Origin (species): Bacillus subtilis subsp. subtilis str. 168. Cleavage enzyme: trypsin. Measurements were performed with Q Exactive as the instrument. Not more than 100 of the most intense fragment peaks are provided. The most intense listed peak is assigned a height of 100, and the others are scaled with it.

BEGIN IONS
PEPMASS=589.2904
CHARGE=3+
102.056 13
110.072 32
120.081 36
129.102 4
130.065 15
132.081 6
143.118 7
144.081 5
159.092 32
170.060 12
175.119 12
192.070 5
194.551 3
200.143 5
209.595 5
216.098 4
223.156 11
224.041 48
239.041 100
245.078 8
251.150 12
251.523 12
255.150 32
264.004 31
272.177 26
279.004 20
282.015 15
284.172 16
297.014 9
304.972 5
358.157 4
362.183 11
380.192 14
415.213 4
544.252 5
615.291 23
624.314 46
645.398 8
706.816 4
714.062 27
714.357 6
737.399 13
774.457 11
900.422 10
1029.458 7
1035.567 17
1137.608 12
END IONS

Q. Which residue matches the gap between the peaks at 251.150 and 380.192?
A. The peaks are 129.042 apart, matching glutamate (E) with residue mass 129.043.

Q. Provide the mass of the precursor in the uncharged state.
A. It is 1764.849 Da, since (m/z − 1.00728) × 3 gives that value.

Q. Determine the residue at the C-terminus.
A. K, that is, lysine.

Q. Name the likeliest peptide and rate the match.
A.
- HIEPFIEDAVAEMHK | 99%

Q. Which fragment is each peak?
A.
284.17  y2
415.21  y3
544.25  y4
615.29  y5
714.36  y6
900.42  y8
1029.46  y9
251.15  b2
380.19  b3
624.31  b5
737.40  b6
129.10  y1-H2O
362.18  b3-H2O
223.16  a2
102.06  immonium E
110.07  immonium H
120.08  immonium F

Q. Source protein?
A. Coproporphyrin III ferrochelatase (cpfC, P32396), residues 88 to 102.

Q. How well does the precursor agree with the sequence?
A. The calculated m/z equals 589.2908; accordingly, the error equals -0.6 ppm.

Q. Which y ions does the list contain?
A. y2, y3, y4, y5, y6, y8 and y9.

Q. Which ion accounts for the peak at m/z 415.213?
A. The peak at m/z 415.213 belongs to y3, i.e. the last 3 residues (MHK), charge 1+.